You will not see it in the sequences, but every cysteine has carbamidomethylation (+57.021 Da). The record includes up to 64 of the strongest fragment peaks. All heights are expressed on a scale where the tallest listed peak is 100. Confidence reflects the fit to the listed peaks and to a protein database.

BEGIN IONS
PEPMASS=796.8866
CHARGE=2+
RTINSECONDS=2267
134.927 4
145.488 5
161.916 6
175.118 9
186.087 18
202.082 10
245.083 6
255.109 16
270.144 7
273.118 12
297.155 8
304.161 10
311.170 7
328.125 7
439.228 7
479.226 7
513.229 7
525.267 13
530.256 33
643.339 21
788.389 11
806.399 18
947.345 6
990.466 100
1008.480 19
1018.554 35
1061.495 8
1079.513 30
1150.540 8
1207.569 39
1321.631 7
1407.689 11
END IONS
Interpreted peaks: {"y1 +R": 175.118, "y2 +E": 304.161, "y4 +PE": 530.256, "y5 +L": 643.339, "y6 +Y": 806.399, "y7 +W[+15.9949]": 1008.480, "y8 +A": 1079.513, "y9 +A": 1150.540, "y10 +G": 1207.569, "y12 +SL": 1407.689, "b2 +GQ": 186.087, "b3 +S": 273.118, "y4-NH3": 513.229, "y7-H2O": 990.466, "y8-H2O": 1061.495, "b3-H2O": 255.109, "internal W[+15.9949]YL": 479.226}
Candidate peptides:
* GQSLGAAW[+15.9949]YLPEER: 90%
PTMs: oxidation on W8 | Theoretical neutral mass: 1591.7631 Da | Intensity explained: 73% | Bonds covered: 11 of 13 | Organism: Flavobacterium johnsoniae | Order not shown by the fragments: G1-Q2, P11-E12

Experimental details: The material is from Flavobacterium johnsoniae UW101. The sample was digested using trypsin. Instrument | Orbitrap Fusion Lumos.